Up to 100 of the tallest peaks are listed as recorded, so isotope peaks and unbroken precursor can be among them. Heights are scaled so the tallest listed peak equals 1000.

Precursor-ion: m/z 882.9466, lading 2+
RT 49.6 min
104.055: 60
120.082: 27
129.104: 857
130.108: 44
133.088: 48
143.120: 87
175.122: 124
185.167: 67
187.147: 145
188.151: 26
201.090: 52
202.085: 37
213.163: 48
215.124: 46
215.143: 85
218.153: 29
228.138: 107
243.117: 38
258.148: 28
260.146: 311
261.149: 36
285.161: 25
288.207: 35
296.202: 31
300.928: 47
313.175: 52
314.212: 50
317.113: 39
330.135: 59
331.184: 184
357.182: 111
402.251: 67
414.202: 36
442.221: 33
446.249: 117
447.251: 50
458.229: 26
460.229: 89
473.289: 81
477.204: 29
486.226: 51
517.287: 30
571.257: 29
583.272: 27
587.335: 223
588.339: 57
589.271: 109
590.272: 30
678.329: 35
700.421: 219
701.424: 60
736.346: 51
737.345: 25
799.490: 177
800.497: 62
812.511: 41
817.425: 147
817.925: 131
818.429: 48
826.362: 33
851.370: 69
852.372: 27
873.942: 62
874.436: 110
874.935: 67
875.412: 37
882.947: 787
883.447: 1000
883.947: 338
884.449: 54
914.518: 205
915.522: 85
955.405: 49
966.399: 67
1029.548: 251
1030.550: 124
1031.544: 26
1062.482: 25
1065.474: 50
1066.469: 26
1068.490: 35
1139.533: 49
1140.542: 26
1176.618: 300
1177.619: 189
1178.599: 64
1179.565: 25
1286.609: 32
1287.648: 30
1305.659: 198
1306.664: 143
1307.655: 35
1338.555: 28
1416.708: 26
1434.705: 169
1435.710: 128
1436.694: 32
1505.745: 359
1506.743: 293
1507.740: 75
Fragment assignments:
y1 175.122
y2 288.207
y3 402.251
y4 473.289
y5 587.335
y6 700.421
y7 799.490
y8 914.518
y9 1029.548
y10 1176.618
y11 1305.659
y12 1434.705
y13 1505.745
y14++ 817.425
b2 260.146
b3 331.184
b4 460.229
b5 589.271
b6 736.346
b7 851.370
b8 966.399
b9 1065.474
y11-H2O 1287.648
y12-H2O 1416.708
b2-NH3 243.117
b3-H2O 313.175
b4-H2O 442.221
b5-H2O 571.257
precursor-H2O++ 873.942
precursor-NH3++ 874.436
precursor++ 882.947
VI-CO internal 185.167
AE internal 201.090
VI internal 213.163
IN internal 228.138
AEE internal 330.135
KAEE internal 458.229
AEEF internal 477.204
immonium M 104.055
immonium F 120.082
b2 13C 261.149
y5 13C 588.339
b5 13C 590.272
y6 13C 701.424
b6 13C 737.345
y7 13C 800.497
y14++ 13C 817.925
y14++ 13C2 818.429
b7 13C 852.372
precursor-NH3++ 13C 874.935
precursor++ 13C 883.447
precursor++ 13C2 883.947
precursor++ 13C3 884.449
y8 13C 915.522
y9 13C 1030.550
b9 13C 1066.469
y10 13C 1177.619
y11 13C 1306.664
y12 13C 1435.710
y13 13C 1506.743
y13 13C2 1507.740
Suggested sequence: MKAEEFDDVINANLR (0.99)
Formula: C75H121N21O26S | Monoisotopic mass: 1763.8512 Da | Mass error: +15.5 ppm | Intensity explained: 76% | Bonds covered: 14 of 14 | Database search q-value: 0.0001 | Source protein: 3-oxoacyl-[acyl-carrier-protein] reductase (fabG, A0A1D2K7E9) | Position in protein: 103-117 | Species: Brochothrix thermosphacta | Precursor neutral mass: 1763.879 Da | Order not shown by the fragments: none

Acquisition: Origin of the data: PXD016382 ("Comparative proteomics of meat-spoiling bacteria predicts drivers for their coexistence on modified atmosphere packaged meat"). Sample conditions: material: bacterial cells; medium: meat simulation medium; time: exponential growth phase. The digest was prepared with trypsin. Setup: Q Exactive HF-X, HCD.